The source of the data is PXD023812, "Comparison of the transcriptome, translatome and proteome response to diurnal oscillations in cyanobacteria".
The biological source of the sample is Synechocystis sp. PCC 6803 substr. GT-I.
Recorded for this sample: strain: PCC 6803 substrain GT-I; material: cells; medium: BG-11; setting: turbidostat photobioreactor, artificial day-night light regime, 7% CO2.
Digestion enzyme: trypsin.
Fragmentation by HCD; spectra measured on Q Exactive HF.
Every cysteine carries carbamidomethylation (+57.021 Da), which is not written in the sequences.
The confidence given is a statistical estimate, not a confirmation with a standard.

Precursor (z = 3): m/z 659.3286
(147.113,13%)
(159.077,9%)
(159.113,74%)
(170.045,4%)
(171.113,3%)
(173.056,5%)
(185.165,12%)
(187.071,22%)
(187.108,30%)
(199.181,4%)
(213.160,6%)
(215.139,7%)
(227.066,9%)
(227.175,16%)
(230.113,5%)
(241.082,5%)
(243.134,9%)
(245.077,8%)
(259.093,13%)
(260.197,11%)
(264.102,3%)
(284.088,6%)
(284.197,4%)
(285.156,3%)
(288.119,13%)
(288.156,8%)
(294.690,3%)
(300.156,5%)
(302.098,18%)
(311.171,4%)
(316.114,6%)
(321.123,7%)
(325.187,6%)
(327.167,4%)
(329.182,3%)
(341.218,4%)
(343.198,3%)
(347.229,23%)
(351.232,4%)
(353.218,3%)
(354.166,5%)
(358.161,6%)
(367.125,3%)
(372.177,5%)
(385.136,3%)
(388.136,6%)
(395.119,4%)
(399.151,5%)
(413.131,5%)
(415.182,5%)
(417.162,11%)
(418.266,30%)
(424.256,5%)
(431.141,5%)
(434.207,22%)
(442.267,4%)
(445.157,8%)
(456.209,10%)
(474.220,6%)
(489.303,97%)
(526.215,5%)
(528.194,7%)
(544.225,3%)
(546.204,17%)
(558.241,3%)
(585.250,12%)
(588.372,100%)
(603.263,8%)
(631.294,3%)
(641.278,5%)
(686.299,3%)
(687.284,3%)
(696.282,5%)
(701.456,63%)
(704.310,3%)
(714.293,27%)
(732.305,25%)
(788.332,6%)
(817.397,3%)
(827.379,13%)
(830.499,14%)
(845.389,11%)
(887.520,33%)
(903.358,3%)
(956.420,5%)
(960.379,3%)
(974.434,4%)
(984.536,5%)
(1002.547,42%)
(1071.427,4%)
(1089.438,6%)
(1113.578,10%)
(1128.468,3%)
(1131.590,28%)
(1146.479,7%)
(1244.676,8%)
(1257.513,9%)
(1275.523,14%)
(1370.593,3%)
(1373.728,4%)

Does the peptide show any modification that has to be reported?
No modification to report.

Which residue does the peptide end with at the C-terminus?
Lysine, K.

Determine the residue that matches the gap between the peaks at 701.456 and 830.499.
Difference 129.043, in line with glutamate (E) (residue mass 129.043).

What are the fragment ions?
y1 at 147.113 | y2 at 260.197 | y3 at 347.229 | y4 at 418.266 | y5 at 489.303 | y6 at 588.372 | y6++ at 294.690 | y7 at 701.456 | y7++ at 351.232 | y8 at 830.499 | y9 at 887.520 | y10 at 1002.547 | y11 at 1131.590 | y12 at 1244.676 | y13 at 1373.728 | b2 at 187.108 | b3 at 288.156 | b5 at 474.220 | b6 at 603.263 | b7 at 732.305 | b8 at 845.389 | b9 at 974.434 | b11 at 1146.479 | b12 at 1275.523 | y10-H2O at 984.536 | y11-H2O at 1113.578 | b4-H2O at 327.167 | b5-H2O at 456.209 | b6-H2O at 585.250 | b7-H2O at 714.293 | b8-H2O at 827.379 | b9-H2O at 956.420 | b11-H2O at 1128.468 | b12-H2O at 1257.513 | b13-H2O at 1370.593 | a2 at 159.113 | a7 at 704.310 | a8 at 817.397 | int. TG at 159.077 | int. VA at 171.113 | int. DG at 173.056 | int. LV-CO at 185.165 | int. GE at 187.071 | int. LV at 213.160 | int. EI-CO at 215.139 | int. ED-H2O at 227.066 | int. AAS at 230.113 | int. EE-H2O at 241.082 | int. EI at 243.134 | int. ED at 245.077 | int. EE at 259.093 | int. EDG-H2O at 284.088 | int. LVA at 284.197 | int. TGE at 288.119 | int. GEL at 300.156 | int. EDG at 302.098 | int. GEE at 316.114 | int. VAAS at 329.182 | int. AASI at 343.198 | int. EEI-H2O at 354.166 | int. IED at 358.161 | int. EEI at 372.177 | int. EEE at 388.136 | int. IEDG at 415.182 | int. TGEE at 417.162 | int. EDGE at 431.141 | int. GEEE at 445.157

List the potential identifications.
SVTGEEEIEDGELVAASIK
Match confidence: 99%

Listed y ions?
y1, y2, y3, y4, y5, y6, y7, y8, y9, y10, y11, y12 and y13.

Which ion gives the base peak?
The ion at m/z 588.372 is y6, corresponding to the last 6 residues (VAASIK), charge 1+.

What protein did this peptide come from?
Transcription regulator LexA (lexA, P73722), residues 134 to 152.

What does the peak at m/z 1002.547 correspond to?
Peak m/z 1002.547 -> y10: the last 10 residues (DGELVAASIK), charge 1+.